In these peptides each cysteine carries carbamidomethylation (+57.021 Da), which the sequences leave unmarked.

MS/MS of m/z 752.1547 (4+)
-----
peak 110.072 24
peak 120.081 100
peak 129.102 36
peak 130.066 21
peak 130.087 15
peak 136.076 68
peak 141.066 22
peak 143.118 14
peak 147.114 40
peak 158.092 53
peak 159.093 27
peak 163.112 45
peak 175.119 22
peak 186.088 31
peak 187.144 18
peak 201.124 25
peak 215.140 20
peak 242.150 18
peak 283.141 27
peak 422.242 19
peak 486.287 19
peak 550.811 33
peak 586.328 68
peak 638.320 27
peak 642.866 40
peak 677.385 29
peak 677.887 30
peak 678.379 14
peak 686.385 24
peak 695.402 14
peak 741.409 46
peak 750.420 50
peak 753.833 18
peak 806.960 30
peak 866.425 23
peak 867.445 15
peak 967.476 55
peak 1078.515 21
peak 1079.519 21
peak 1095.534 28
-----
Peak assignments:
mz,ion
147.11,y1 +K
422.24,y3 +FQ
638.32,y5 +SE
866.43,y7 +DL
967.48,y8 +T
1095.53,y9 +Q
186.09,b2 +NA
283.14,b3 +P
129.10,y1-H2O
130.09,y1-NH3
1078.52,y9-NH3
158.09,a2
110.07,imm H
120.08,imm F
1079.52,y9-NH3 M+1
Peptide matches: {"NAPPLLAASLAHEALSQLLQTDLSEFQK": 0.90}
Modifications: none
Molecular formula: C134H217N35O43
Matched intensity: 42%
Species: Oryctolagus cuniculus
Observed mass: 3004.590 Da
Residues whose order the peaks leave open: N1-A2, P4-L19, D22-L23, S24-E25, F26-Q27

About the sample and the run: The sample derives from Oryctolagus cuniculus. The sample: material: brain-derived extracellular vesicles. The peptides come from proteins digested with trypsin. Instrument for these spectra: Orbitrap Exploris 240.